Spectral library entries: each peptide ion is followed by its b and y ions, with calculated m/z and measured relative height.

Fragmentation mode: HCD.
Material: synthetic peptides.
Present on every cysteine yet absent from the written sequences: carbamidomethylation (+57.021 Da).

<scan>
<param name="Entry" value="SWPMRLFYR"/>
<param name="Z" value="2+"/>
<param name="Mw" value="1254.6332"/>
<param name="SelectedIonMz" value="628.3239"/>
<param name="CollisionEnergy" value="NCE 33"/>
<masses>175.119 274.119 338.182 485.251 491.768 584.808 598.335 658.313 918.465 982.529 1081.529</masses>
<heights>97 67 8 7 100 13 23 10 10 25 33</heights>
<label>"y1" "b2" "y2" "y3" "y7^2" "y8^2" "y4" "b5" "b7" "y7" "b8"</label>
</scan>

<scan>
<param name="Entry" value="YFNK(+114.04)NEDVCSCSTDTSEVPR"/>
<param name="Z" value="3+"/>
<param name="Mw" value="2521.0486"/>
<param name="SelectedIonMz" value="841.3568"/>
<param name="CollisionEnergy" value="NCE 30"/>
<masses>175.119 272.172 311.139 371.240 425.182 500.283 562.754 587.315 667.320 688.362 781.363 803.389 904.437 910.405 991.469 1025.432 1106.466 1124.501 1151.500 1238.532 1398.562</masses>
<heights>14 81 22 26 6 16 5 41 13 69 7 72 64 12 100 18 12 25 40 58 23</heights>
<label>"y1" "y2" "b2" "y3" "b3" "y4" "b8^2" "y5" "b4" "y6" "b5" "y7" "y8" "b6" "y9" "b7" "y18^2" "b8" "y10" "y11" "y12"</label>
</scan>

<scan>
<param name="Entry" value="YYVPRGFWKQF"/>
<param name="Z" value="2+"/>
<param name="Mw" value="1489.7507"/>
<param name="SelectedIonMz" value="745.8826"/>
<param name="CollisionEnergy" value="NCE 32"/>
<masses>166.086 294.145 327.134 422.240 426.202 442.227 533.285 582.819 599.314 608.319 663.343 664.351 679.356 736.378 755.388 883.446 968.510 1065.563 1069.525 1164.631 1197.620 1327.695</masses>
<heights>17 20 86 11 5 5 7 4 10 7 61 5 6 4 7 24 2 75 35 25 100 7</heights>
<label>"y1" "y2" "b2" "y3" "b3" "b7^2" "y8^2" "y9^2" "b9^2" "y4" "b10^2" "y10^2" "b5" "b6" "y5" "b7" "y7" "y8" "b8" "y9" "b9" "y10"</label>
</scan>

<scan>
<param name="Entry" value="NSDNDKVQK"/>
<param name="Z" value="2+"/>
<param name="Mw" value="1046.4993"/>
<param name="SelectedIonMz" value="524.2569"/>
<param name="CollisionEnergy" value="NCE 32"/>
<masses>147.113 202.082 275.171 317.109 366.206 374.240 423.719 431.152 467.235 502.335 546.179 617.362 674.274 731.405 773.342 846.432 901.401 933.464</masses>
<heights>57 48 28 9 16 23 23 3 100 23 10 18 6 39 18 66 13 24</heights>
<label>"y1" "b2" "y2" "b3" "y6^2" "y3" "y7^2" "b4" "y8^2" "y4" "b5" "y5" "b6" "y6" "b7" "y7" "b8" "y8"</label>
</scan>

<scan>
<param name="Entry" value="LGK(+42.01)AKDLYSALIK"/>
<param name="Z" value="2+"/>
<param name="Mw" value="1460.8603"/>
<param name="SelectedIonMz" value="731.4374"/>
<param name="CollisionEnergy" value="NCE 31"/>
<masses>147.113 260.197 341.218 373.281 412.255 509.782 545.301 646.385 674.895 694.413 768.461 807.497 922.524 1050.619 1089.594 1121.656 1202.678 1315.762</masses>
<heights>80 58 100 13 14 27 44 52 90 10 13 28 75 72 80 71 78 16</heights>
<label>"y1" "y2" "b3" "y3" "b4" "b9^2" "b10^2" "y11^2" "y12^2" "y6" "b7" "y7" "y8" "y9" "b10" "y10" "b11" "b12"</label>
</scan>

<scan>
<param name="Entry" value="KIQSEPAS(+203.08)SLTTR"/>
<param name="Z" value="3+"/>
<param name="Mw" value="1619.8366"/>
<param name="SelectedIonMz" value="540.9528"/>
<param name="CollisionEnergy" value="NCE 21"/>
<masses>245.653 289.169 342.190 377.214 377.708 490.298 522.764 577.330 586.320 683.372 754.409</masses>
<heights>7 9 10 84 8 47 8 72 76 10 100</heights>
<label>"y4^2" "y5^2" "b6^2" "y3" "b7^2" "y4" "b8^2" "y5" "b5" "b6" "b7"</label>
</scan>

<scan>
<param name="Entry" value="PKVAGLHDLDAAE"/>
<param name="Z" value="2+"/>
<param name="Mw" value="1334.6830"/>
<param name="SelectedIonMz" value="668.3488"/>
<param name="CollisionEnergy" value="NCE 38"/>
<masses>148.060 219.098 226.155 290.135 325.223 352.216 396.261 409.730 453.282 466.272 518.246 523.785 559.304 566.366 594.822 703.425 770.332 818.452 931.536 940.437 1011.474 1046.563 1110.543 1117.600 1188.637 1238.638</masses>
<heights>75 47 100 2 48 9 11 45 4 10 2 69 26 17 6 12 15 14 7 4 8 16 9 10 4 4</heights>
<label>"y1" "y2" "b2" "y3" "b3" "b7^2" "b4" "b8^2" "b5" "b9^2" "y5" "b10^2" "b11^2" "b6" "b12^2" "b7" "y7" "b8" "b9" "y9" "y10" "b10" "y11" "b11" "b12" "y12"</label>
</scan>

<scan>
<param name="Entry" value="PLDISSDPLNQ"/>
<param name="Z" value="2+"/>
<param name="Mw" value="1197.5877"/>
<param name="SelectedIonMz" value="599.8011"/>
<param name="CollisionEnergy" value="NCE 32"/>
<masses>147.076 211.144 261.119 326.171 439.255 471.256 526.287 613.319 728.346 825.399 938.483</masses>
<heights>83 21 64 66 22 20 13 5 100 10 14</heights>
<label>"y1" "b2" "y2" "b3" "b4" "y4" "b5" "b6" "b7" "b8" "b9"</label>
</scan>

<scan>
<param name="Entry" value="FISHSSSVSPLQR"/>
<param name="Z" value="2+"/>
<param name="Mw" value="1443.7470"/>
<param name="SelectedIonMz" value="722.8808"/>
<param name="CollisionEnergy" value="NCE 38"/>
<masses>175.119 261.160 303.178 485.251 513.314 549.289 572.283 592.805 600.346 699.415 746.347 786.447 873.479 932.447 960.511 1097.570 1184.602</masses>
<heights>20 9 4 4 20 11 4 6 24 12 1 21 54 1 100 11 24</heights>
<label>"y1" "b2" "y2" "b4" "y4" "y10^2" "b5" "y11^2" "y5" "y6" "b7" "y7" "y8" "b9" "y9" "y10" "y11"</label>
</scan>

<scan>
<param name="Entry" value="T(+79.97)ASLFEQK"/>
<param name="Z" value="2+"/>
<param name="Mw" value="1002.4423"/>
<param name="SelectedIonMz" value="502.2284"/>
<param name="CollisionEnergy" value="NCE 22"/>
<masses>147.113 253.058 275.171 340.090 404.214 411.721 551.282 664.366 751.398 822.436</masses>
<heights>23 40 64 17 27 7 85 59 100 19</heights>
<label>"y1" "b2" "y2" "b3" "y3" "y7^2" "y4" "y5" "y6" "y7"</label>
</scan>

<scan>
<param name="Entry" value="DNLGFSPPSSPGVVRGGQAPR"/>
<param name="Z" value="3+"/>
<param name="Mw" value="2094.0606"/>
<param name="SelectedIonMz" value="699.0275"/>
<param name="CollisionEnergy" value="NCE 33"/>
<masses>175.119 230.077 272.172 343.161 400.183 547.251 547.315 585.310 590.831 634.347 682.873 731.400 774.916 848.450 876.961 933.503</masses>
<heights>3 32 2 5 7 1 4 2 2 2 20 100 57 16 34 3</heights>
<label>"y1" "b2" "y2" "b3" "b4" "b5" "y11^2" "y6" "y12^2" "y13^2" "y14^2" "y15^2" "y16^2" "y17^2" "y18^2" "y19^2"</label>
</scan>

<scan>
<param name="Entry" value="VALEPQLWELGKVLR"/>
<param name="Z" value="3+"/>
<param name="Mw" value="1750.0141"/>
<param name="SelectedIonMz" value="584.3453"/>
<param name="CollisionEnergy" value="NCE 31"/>
<masses>171.113 284.197 343.240 413.239 500.801 515.366 557.343 572.388 621.372 638.351 669.898 685.472 734.420 751.435 790.962 814.515 826.480 1000.594 1113.678 1338.789</masses>
<heights>19 6 1 3 1 1 2 9 2 1 100 7 12 1 22 8 19 11 6 3</heights>
<label>"b2" "b3" "y6^2" "b4" "y8^2" "y4" "y9^2" "y5" "y10^2" "b6" "y11^2" "y6" "y12^2" "b7" "y13^2" "y7" "y14^2" "y8" "y9" "y11"</label>
</scan>

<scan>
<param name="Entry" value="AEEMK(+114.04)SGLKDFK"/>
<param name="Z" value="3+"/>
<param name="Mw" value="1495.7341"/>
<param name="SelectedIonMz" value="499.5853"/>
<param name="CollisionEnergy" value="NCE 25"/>
<masses>147.113 201.087 294.181 330.130 397.724 409.208 518.793 537.303 584.313 602.287 648.834 707.409 713.356 794.441 1036.579</masses>
<heights>5 41 46 8 4 2 12 2 28 23 100 3 29 8 2</heights>
<label>"y1" "b2" "y2" "b3" "y7^2" "y3" "y8^2" "y4" "y9^2" "b10^2" "y10^2" "y6" "y11^2" "y7" "y8"</label>
</scan>

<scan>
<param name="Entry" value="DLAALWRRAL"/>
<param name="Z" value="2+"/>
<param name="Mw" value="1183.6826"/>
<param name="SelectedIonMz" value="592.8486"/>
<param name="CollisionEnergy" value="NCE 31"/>
<masses>229.118 300.155 359.240 371.193 407.756 443.275 478.793 484.277 491.783 527.301 535.335 826.457</masses>
<heights>16 14 3 12 1 2 12 2 7 3 100 3</heights>
<label>"b2" "b3" "y3" "b4" "y6^2" "y7^2" "y8^2" "b5" "b8^2" "b9^2" "y9^2" "b7"</label>
</scan>